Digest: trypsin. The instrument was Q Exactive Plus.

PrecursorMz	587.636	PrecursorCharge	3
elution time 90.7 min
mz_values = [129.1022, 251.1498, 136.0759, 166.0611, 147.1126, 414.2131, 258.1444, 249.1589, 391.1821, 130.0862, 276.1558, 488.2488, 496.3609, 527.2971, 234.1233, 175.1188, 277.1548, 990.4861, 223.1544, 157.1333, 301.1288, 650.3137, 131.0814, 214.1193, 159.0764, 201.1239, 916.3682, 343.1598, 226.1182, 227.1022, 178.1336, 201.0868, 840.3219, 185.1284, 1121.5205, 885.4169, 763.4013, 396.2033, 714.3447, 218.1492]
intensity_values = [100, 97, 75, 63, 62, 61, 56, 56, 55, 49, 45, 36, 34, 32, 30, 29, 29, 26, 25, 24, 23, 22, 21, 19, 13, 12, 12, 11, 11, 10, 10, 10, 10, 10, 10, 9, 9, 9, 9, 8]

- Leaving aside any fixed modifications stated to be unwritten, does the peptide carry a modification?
  Yes. Mods: deamidation on N12.

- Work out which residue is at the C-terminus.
  That is lysine (K).

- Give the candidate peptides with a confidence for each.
  1. IHYLLNEDIMKN(deam)EK: very strong

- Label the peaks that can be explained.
  129.10 y1-18, 251.15 b2, 136.08 Imm-Y, 147.11 y1, 414.21 b3, 258.14 y2-18, 249.16 int(YL-28), 391.18 y3, 130.09 y1-17, 276.16 y2, 527.30 b4, 277.15 int(YL), 223.15 a2, 301.13 int(HY), 650.31 y5, 1121.52 y9, 763.40 y6, 396.20 b3-18

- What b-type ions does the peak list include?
  b2, b3 and b4.

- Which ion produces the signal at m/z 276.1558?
  Ion y2 is the peak at m/z 276.1558: the last 2 residues (EK), charge 1+.

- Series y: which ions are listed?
  y1, y2, y3, y5, y6 and y9.

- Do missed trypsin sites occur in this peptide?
  1 missed: after K11.